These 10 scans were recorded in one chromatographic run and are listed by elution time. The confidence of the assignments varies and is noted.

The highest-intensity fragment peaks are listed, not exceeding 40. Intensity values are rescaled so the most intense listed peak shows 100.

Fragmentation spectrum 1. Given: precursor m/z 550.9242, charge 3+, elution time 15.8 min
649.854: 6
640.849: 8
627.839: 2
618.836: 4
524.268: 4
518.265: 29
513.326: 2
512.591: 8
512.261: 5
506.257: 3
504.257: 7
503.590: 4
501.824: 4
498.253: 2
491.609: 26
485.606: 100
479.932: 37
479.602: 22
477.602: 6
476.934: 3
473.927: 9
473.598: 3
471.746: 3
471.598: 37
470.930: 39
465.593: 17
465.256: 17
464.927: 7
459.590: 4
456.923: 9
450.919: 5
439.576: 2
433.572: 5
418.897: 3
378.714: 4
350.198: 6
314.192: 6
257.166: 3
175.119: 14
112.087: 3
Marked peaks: 518.265 [precursor-H3PO4(3+)], 175.119 [y_1], 314.192 [y_2-NH3], 350.198 [y_6-H3PO4(2+)], 378.714 [b_5-H3PO4(2+)], 257.166 [y_4-H3PO4(2+)], 112.087 [R-NH3 immonium], 471.746 [b_7-H3PO4(2+)], 513.326 [y_4-H3PO4]
Top hit: (tmt)-RATS(ph)EGES(ph)LRR 0.60; else (tmt)-RAT(ph)SEGES(ph)LRR 0.25
The doubt is over which residue is modified.
Organism: Mus musculus

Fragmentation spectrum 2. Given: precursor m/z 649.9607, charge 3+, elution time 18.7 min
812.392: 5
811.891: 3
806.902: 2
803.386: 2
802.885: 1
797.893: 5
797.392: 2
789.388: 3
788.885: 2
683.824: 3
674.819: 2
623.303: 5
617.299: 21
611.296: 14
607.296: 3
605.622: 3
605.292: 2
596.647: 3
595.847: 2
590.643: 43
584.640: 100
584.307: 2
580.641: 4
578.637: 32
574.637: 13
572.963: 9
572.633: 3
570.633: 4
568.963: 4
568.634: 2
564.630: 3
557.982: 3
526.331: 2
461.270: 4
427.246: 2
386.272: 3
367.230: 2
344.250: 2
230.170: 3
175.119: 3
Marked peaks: 617.299 [precursor-H3PO4(3+)], 461.270 [y_7(2+)], 230.170 [cleaved tag], 386.272 [b_1], 175.119 [y_1], 526.331 [b_3-H3PO4], 367.230 [y_5(2+)]
Top hit: (tmt)-RAS(ph)C(mmts)SS(ph)STGGSK(tmt)R 0.25; else (tmt)-RASC(mmts)S(ph)S(ph)STGGSK(tmt)R 0.20; else (tmt)-RAS(ph)C(mmts)S(ph)SSTGGSK(tmt)R 0.20
The doubt is over which residue is modified.

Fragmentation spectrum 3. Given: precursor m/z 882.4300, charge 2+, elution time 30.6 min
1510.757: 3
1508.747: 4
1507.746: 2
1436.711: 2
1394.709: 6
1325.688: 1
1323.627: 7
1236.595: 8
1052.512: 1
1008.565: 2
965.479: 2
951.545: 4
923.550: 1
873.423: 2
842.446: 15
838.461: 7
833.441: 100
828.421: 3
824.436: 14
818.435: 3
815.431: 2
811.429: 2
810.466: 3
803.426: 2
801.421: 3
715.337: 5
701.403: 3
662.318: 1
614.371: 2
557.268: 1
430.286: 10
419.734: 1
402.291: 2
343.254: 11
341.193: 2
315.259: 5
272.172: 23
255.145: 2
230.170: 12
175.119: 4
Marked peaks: 833.441 [precursor-H3PO4(2+)], 272.172 [y_2], 230.170 [cleaved tag], 343.254 [b_1], 430.286 [b_2], 1236.595 [y_12-H3PO4], 838.461 [b_6], 1323.627 [y_13-H3PO4], 1394.709 [b_12-H3PO4], 315.259 [a_1], 715.337 [y_7-H3PO4], 175.119 [y_1], 951.545 [b_7], 828.421 [y_8-H3PO4], 701.403 [b_5], 810.466 [a_6], 402.291 [a_2], 614.371 [b_4], 341.193 [y_3-H3PO4], 965.479 [y_9-H3PO4], 873.423 [precursor-H2O(2+)], 1008.565 [b_8], 255.145 [y_2-NH3], 1325.688 [b_11], 662.318 [y_13-H3PO4(2+)], 557.268 [y_5-H3PO4], 923.550 [a_7], 1052.512 [y_10-H3PO4]
Top hit: (tmt)-LSPSSHIGTSES(ph)PR 0.99
Mods: a TMT 6/10/11-plex tag on the N-terminus and phosphorylation on S12
Calculated monoisotopic mass: 1762.8454 Da
Organism: Mus musculus

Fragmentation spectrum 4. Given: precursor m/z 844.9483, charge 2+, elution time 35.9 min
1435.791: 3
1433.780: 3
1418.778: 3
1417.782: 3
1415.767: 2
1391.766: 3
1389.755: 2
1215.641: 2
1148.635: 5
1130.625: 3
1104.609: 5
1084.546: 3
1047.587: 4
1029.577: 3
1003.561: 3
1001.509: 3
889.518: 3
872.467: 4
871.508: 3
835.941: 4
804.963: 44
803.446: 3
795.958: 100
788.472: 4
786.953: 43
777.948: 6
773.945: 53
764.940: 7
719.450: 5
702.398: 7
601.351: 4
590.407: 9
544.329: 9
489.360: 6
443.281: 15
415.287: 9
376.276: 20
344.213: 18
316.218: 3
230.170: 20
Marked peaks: 795.958 [precursor-H3PO4(2+)], 230.170 [cleaved tag], 376.276 [y_1], 344.213 [b_1], 443.281 [b_2], 544.329 [b_3], 415.287 [a_2], 590.407 [y_3], 702.398 [b_5], 489.360 [y_2], 1148.635 [y_9-H3PO4], 719.450 [y_4], 835.941 [precursor-H2O(2+)], 1047.587 [y_8-H3PO4], 788.472 [y_5-H3PO4], 872.467 [b_7-H3PO4], 601.351 [b_4], 316.218 [a_1], 803.446 [b_6], 889.518 [y_6-H3PO4], 1001.509 [b_8-H3PO4], 1215.641 [b_10-H3PO4]
Top hit: (tmt)-NVTGTTS(ph)ETIK(tmt) 0.98
Mods: a TMT 6/10/11-plex tag on the N-terminus, phosphorylation on S7 and a TMT 6/10/11-plex tag on K11
Calculated monoisotopic mass: 1687.8799 Da
Organism: Mus musculus

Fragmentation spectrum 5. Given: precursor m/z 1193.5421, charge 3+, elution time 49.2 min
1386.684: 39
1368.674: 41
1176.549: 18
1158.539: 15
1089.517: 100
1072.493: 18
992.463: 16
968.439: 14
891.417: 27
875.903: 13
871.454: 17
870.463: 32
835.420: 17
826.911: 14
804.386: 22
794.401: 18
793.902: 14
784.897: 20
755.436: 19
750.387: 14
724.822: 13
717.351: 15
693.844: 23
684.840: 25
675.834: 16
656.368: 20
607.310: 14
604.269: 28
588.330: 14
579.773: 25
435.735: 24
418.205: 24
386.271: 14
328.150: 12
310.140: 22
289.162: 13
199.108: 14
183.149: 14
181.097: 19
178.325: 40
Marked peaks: 1089.517 [y_10], 1368.674 [y_13-H3PO4], 1386.684 [b_12-H3PO4], 870.463 [b_6-H3PO4], 604.269 [y_5], 891.417 [y_8], 684.840 [y_13-H3PO4(2+)], 579.773 [y_11-H3PO4(2+)], 418.205 [y_3], 435.735 [b_6-H3PO4(2+)], 693.844 [b_12-H3PO4(2+)], 804.386 [y_7], 310.140 [int(PTE-H2O)], 656.368 [b_4-H3PO4], 181.097 [int(TP-H2O)], 755.436 [b_5-H3PO4], 1072.493 [y_10-NH3], 794.401 [b_14-H3PO4(2+)+i], 992.463 [y_9], 1158.539 [y_11-H3PO4], 717.351 [y_6], 199.108 [int(TP)], 386.271 [b_1], 793.902 [b_14-H3PO4(2+)], 968.439 [b_6], 750.387 [b_13-H3PO4(2+)], 289.162 [y_2], 724.822 [y_13-H2O(2+)], 328.150 [int(PTE)]
Top hit: (tmt)-RSNS(ph)VDTGPSSSLSTPTEPLS(ph)PTSSLGEERN 0.45; else (tmt)-RS(ph)NSVDTGPSSSLSTPTEPLS(ph)PTSSLGEERN 0.35
The doubt is over which residue is modified.
Organism: Mus musculus

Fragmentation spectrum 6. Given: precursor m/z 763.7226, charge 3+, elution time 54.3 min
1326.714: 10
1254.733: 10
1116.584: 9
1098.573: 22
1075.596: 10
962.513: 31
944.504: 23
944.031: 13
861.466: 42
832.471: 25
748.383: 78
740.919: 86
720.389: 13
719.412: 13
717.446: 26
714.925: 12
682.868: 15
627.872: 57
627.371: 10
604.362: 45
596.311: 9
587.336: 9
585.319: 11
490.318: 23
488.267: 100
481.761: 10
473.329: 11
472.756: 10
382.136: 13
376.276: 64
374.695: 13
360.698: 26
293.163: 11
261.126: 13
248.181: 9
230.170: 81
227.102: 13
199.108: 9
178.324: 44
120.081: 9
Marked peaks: 488.267 [b_3], 230.170 [cleaved tag], 748.383 [b_5], 376.276 [y_1], 604.362 [y_3], 861.466 [b_6], 962.513 [b_7], 717.446 [y_4], 832.471 [y_5], 490.318 [y_2], 944.504 [b_7-H2O], 720.389 [a_5], 382.136 [int(TLS(ph))], 585.319 [b_4], 1075.596 [b_8], 1116.584 [y_8-H3PO4], 587.336 [y_3-NH3]
Top hit: (tmt)-SGNPYITLS(ph)SQDINNK(tmt) 0.50; else (tmt)-SGNPYITLSS(ph)QDINNK(tmt) 0.50
The doubt is over which residue is modified.
Organism: Mus musculus

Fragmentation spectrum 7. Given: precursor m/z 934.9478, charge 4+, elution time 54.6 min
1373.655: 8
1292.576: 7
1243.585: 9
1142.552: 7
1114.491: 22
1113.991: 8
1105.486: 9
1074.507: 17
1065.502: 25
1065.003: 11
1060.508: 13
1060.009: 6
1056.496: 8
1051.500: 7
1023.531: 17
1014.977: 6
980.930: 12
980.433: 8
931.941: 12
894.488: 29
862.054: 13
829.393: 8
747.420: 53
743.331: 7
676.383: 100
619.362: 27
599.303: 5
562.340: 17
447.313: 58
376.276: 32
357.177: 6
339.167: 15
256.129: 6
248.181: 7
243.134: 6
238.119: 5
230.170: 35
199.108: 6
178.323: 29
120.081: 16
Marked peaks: 676.383 [y_5], 447.313 [y_2], 747.420 [y_6], 230.170 [cleaved tag], 376.276 [y_1], 894.488 [y_7], 619.362 [y_4], 1114.491 [b_17-NH3(2+)], 1023.531 [y_8], 562.340 [y_3], 120.081 [F immonium], 980.930 [b_14(2+)+i], 1113.991 [b_17-H2O(2+)], 980.433 [b_14(2+)], 1292.576 [b_21-NH3(2+)], 1142.552 [b_8-H3PO4], 243.134 [int(LE)], 357.177 [int(APST)], 199.108 [int(TP)], 256.129 [int(SAP)], 238.119 [int(SAP-H2O)], 599.303 [int(PTGTLE)]
Top hit: (tmt)-HRSNSFS(ph)DEREFSAPSTPTGTLEFAGGDAK(tmt) 0.25; else (tmt)-HRSNSFSDEREFS(ph)APSTPTGTLEFAGGDAK(tmt) 0.20; else (tmt)-HRSNS(ph)FSDEREFSAPSTPTGTLEFAGGDAK(tmt) 0.15; else (tmt)-HRS(ph)NSFSDEREFSAPSTPTGTLEFAGGDAK(tmt) 0.10
The doubt is over which residue is modified.

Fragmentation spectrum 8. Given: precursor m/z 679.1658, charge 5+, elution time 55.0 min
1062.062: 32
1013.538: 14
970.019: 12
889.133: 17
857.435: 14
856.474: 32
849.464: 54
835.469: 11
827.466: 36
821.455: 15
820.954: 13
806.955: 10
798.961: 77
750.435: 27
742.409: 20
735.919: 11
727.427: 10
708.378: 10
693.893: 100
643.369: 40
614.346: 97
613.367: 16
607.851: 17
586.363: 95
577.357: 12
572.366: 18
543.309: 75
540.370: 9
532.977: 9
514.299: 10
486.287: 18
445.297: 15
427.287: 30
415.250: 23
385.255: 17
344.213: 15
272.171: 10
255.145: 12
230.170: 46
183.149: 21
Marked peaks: 693.893 [y_10(2+)], 614.346 [b_5], 586.363 [b_8(2+)], 798.961 [y_12(2+)], 543.309 [b_4], 849.464 [b_14-H3PO4(2+)], 230.170 [cleaved tag], 643.369 [y_9(2+)], 827.466 [y_13(2+)], 1062.062 [y_18-H3PO4(2+)], 427.287 [int(SK(tmt)-H2O)], 750.435 [y_11(2+)], 415.250 [b_2], 742.409 [y_6], 486.287 [b_3], 385.255 [y_3], 607.851 [y_8(2+)], 889.133 [y_20(3+)], 613.367 [y_5], 445.297 [int(SK(tmt))], 821.455 [b_13-H3PO4(2+)+i], 344.213 [b_1], 857.435 [y_7], 1013.538 [y_17-H3PO4(2+)], 820.954 [b_13-H3PO4(2+)], 577.357 [b_8-H2O(2+)], 255.145 [y_2-NH3], 970.019 [y_16-H3PO4(2+)], 735.919 [b_11(2+)], 272.171 [y_2], 727.427 [b_6], 514.299 [y_4], 532.977 [y_12(3+)]
Top hit: (tmt)-NAAGAISK(tmt)PSDS(ph)TGPITAK(tmt)DEVELPR 0.70; else (tmt)-NAAGAISK(tmt)PSDST(ph)GPITAK(tmt)DEVELPR 0.25
The doubt is over which residue is modified.
Organism: Mus musculus

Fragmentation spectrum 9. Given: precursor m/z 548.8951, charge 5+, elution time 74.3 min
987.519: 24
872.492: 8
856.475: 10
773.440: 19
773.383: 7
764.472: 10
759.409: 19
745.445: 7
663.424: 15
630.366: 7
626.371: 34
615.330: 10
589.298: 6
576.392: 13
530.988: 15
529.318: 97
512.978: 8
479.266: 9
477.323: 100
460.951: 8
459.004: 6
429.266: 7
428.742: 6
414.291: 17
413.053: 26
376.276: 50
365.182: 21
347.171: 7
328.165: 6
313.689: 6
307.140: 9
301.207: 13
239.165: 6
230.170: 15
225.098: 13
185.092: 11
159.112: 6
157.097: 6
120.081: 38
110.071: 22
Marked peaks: 477.323 [y_2], 529.318 [b_3], 376.276 [y_1], 120.081 [F immonium], 626.371 [b_4], 773.440 [b_5], 414.291 [b_2], 230.170 [cleaved tag], 663.424 [y_4], 301.207 [b_1], 576.392 [y_3], 185.092 [int(PS)], 764.472 [y_5], 856.475 [b_6-H3PO4], 745.445 [a_5], 239.165 [y_2(2+)], 157.097 [int(PS-CO)]
Top hit: (tmt)-ALDPFT(ph)TPSPPTSLEITSVTK(tmt) 0.60; else (tmt)-ALDPFTT(ph)PSPPTSLEITSVTK(tmt) 0.30
The doubt is over which residue is modified.
Organism: Mus musculus

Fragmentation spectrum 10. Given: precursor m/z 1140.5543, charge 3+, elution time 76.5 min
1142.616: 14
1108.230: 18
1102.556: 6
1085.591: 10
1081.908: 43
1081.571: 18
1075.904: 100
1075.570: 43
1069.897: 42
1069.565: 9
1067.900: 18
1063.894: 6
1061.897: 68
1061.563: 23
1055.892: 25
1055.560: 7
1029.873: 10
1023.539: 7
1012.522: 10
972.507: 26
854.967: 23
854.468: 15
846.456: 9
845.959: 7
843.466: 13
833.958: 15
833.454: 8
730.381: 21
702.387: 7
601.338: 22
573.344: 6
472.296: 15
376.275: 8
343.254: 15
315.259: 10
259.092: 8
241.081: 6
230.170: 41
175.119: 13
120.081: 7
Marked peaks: 230.170 [cleaved tag], 972.507 [b_6], 854.967 [y_15-H3PO4(2+)+i], 601.338 [b_3], 730.381 [b_4], 854.468 [y_15-H3PO4(2+)], 343.254 [b_1], 472.296 [b_2], 1142.616 [b_8], 175.119 [y_1], 843.466 [b_5], 315.259 [a_1], 1085.591 [b_7], 833.454 [y_7-H2O], 120.081 [F immonium], 702.387 [a_4], 573.344 [a_3]
Top hit: (tmt)-LEEELELGFSAS(ph)PPSRS(ph)PPRFELSSLR 0.20; else (tmt)-LEEELELGFSAS(ph)PPSRSPPRFELSS(ph)LR 0.20; else (tmt)-LEEELELGFSAS(ph)PPSRSPPRFELS(ph)SLR 0.20; else (tmt)-LEEELELGFSAS(ph)PPS(ph)RSPPRFELSSLR 0.05
The doubt is over which residue is modified.

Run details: The biological source of the sample is Mus musculus. Sample conditions: strain: C57BL/6J; material: quadriceps muscle; extract: TiO2 phosphopeptide enrichment (acetyl-lysine flow-through); sex: male; mixed groups: young, aged, aged + Corylin, pooled reference. Enzyme used for proteolysis: trypsin. Spectra from Orbitrap Fusion Lumos.